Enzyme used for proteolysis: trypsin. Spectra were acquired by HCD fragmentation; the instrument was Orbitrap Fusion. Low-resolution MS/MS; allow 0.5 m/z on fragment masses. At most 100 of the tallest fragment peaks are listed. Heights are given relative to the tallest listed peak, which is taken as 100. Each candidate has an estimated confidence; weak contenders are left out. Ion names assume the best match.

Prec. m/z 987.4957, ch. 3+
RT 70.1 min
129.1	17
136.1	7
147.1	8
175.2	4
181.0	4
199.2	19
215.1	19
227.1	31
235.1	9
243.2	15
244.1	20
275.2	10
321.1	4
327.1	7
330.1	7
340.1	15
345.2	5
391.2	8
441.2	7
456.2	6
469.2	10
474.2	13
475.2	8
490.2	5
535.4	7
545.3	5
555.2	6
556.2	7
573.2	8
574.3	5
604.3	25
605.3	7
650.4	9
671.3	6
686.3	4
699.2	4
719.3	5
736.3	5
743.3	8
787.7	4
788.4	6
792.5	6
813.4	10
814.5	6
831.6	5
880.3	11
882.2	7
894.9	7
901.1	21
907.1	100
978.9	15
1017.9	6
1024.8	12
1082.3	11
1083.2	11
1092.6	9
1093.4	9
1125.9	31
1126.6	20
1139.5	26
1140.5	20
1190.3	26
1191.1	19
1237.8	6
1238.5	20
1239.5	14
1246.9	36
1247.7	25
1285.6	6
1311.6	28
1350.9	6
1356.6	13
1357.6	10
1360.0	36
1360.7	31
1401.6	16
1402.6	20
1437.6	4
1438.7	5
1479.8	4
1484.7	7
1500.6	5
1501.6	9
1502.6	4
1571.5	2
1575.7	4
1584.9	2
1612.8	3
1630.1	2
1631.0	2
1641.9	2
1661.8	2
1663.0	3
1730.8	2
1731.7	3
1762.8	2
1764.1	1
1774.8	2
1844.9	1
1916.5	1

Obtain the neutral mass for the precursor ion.
Result 2959.465 Da; calc: (m/z − 1.00728) × 3.

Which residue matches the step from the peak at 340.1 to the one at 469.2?
gap=129.1; residue=glutamate (E); residue mass=129.0

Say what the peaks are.
b17^2 or y25^3 = 907.1, y25^2 = 1360.0, y23^2 = 1246.9, y21^2 = 1125.9, y24^2 = 1311.6, y22^2 = 1190.3, a2 = 215.1, y1-H2O = 129.1, b3 = 340.1, b2 = 243.2, y19^2 = 1024.8, y20^2 = 1082.3, y2 = 275.2, b4 = 469.2, b4^2 = 235.1, y5 = 650.4, y1 = 147.1, y16^2 = 882.2, y4 = 535.4, a4 = 441.2, y25-H2O^2 = 1350.9, y13^2 = 719.3, y13 isotope = 1438.7, y13 = 1437.6, y15 = 1661.8, y16 = 1762.8

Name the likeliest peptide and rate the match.
IEPELESDATITSHDSSTNGLIDFIKK
Chance of being right: 0.99
Other candidates: -